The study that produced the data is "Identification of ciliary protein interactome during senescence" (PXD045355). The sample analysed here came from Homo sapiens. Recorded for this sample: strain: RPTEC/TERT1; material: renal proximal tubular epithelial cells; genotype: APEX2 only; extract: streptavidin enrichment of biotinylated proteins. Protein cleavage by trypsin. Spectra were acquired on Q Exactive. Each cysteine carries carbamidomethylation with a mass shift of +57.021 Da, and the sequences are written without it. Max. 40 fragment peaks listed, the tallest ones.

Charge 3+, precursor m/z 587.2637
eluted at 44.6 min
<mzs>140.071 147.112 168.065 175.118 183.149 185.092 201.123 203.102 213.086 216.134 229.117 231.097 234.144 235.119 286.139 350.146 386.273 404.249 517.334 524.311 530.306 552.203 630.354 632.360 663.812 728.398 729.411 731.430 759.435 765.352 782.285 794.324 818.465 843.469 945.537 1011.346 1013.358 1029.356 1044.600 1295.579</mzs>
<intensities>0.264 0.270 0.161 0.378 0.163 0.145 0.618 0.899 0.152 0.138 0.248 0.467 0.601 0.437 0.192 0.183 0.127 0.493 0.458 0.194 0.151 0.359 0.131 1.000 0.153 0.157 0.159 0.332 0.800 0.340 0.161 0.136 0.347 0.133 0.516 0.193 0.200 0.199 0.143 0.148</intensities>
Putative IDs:
- TEPHDSDCSVDLGISK | almost certain, 99%
PTMs: only the fixed ones
Theoretical neutral mass: 1758.7730 Da
Matched intensity: 65%
Bonds covered: 9 of 15
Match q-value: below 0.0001
Protein: Erbin (ERBIN, Q96RT1)
Location: 836-851
Protein's organism: Homo sapiens
Neutral mass: 1758.769 Da
Order not shown by the fragments: T1-E2, P3-H4, D5-C8, G13-I14
Labelled peaks:
ion	m/z
y1	147.112
int IS	201.123
a2	203.102
b2-H2O	213.086
y2-H2O	216.134
int DL	229.117
b2	231.097
y2	234.144
int PH	235.119
int DLG	286.139
int PHD	350.146
y4	404.249
y5	517.334
int PHDSD	552.203
y6	632.360
y7	731.430
y14++	765.352
y8	818.465
b9-H2O	1011.346
b9	1029.356
y12	1295.579